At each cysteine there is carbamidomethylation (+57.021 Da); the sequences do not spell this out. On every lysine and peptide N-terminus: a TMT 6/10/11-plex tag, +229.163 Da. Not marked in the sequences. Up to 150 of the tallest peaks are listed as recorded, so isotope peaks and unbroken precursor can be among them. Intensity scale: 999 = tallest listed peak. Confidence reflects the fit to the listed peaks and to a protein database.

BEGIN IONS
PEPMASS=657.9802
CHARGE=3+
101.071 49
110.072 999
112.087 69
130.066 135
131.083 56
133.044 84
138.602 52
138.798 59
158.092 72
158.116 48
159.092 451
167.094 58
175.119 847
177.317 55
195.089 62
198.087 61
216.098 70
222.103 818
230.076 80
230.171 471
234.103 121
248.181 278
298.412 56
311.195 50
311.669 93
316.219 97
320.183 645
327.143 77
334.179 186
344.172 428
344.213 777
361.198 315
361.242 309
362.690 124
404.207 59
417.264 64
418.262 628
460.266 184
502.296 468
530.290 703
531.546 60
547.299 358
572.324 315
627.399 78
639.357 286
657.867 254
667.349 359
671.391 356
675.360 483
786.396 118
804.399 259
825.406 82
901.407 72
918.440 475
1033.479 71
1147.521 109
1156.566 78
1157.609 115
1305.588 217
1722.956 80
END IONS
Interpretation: NWHGTNDNEQSVWR
Match confidence: 99%
Molecular formula: C82[13C]4H123N26[15N]O27
Calculated monoisotopic mass: 1970.9186 Da
Explained intensity: 65%
Source protein: Tyrosine-protein kinase JAK1 (JAK1, P23458)
Observed mass: 1970.919 Da
Stretches of unproven order: none
Fragment annotation: Q immonium at 101.071, H immonium at 110.072, R-NH3 immonium at 112.087, y1-NH3 at 158.092, W immonium at 159.092, int HG-CO at 167.094, y1 at 175.119, int HG at 195.089, int TN-H2O at 198.087, int TN at 216.098, int ND at 230.076, tag ion at 230.171, a1 at 316.219, b3(2+) at 334.179, y2-NH3 at 344.172, b1 at 344.213, y2 at 361.198, b4(2+) at 362.690, b5-H2O(2+) at 404.207, y3 at 460.266, a2 at 502.296, b2 at 530.290, y4 at 547.299, a3 at 639.357, b3 at 667.349, y5 at 675.360, y6-H2O at 786.396, y6 at 804.399, y7-NH3 at 901.407, y7 at 918.440, y8 at 1033.479, y9 at 1147.521, y11 at 1305.588

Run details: The sample was sourced from Homo sapiens. Conditions of this sample: material: lysate mix of HEK293, K-562, HepG2 cells and placenta; method: kinobeads pull-down, TMT labelled. The digest was prepared with trypsin.